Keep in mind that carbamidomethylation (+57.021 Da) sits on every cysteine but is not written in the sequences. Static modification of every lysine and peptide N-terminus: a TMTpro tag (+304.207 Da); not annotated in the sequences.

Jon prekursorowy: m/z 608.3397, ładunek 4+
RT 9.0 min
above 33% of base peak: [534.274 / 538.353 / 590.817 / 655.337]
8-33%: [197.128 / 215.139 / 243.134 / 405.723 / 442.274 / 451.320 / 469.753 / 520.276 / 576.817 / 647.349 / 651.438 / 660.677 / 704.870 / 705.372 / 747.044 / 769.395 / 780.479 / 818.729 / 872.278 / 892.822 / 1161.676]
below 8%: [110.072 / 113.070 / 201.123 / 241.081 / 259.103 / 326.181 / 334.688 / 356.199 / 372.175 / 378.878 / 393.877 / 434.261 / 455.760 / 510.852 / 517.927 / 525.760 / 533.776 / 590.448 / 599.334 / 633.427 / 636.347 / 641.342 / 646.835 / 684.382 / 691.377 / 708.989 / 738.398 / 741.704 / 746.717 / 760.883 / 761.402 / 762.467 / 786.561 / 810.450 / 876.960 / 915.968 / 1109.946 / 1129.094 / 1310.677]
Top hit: HPEAAQEIEVELELSK
Match confidence: 0.99
Modified residues: only the fixed ones
Elemental formula: C95[13C]14H178N22[15N]4O35
Theoretical neutral mass: 2429.3299 Da
Error: -0.1 ppm
Share of listed intensity explained: 66%
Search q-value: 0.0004
Species: Homo sapiens
Annotation:
- imm H, 110.072
- int(LS), 201.123
- int(EI-CO), 215.139
- int(EI), 243.134
- b_3++, 334.688
- int(EIE), 372.175
- b_5++, 405.723
- b_1, 442.274
- y_1, 451.320
- b_6++, 469.753
- b_7-NH3++, 525.760
- b_7++, 534.274
- y_2, 538.353
- b_8++, 590.817
- y_3-H2O, 633.427
- b_9-NH3++, 646.835
- y_3, 651.438
- b_9++, 655.337
- b_10++, 704.870
- b_10++ isotope, 705.372
- b_11-NH3++, 760.883
- y_4-H2O, 762.467
- b_11++, 769.395
- y_4, 780.479
- b_5, 810.450

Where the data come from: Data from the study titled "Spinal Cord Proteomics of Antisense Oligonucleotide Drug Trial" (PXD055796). Biological source: Homo sapiens. Sample details: run type: fraction series; material: spinal cord tissue; extract: high-pH reversed-phase peptide fraction; fraction: 57. Enzymatic digestion was performed using trypsin. Run on Orbitrap Astral, fragmented with HCD.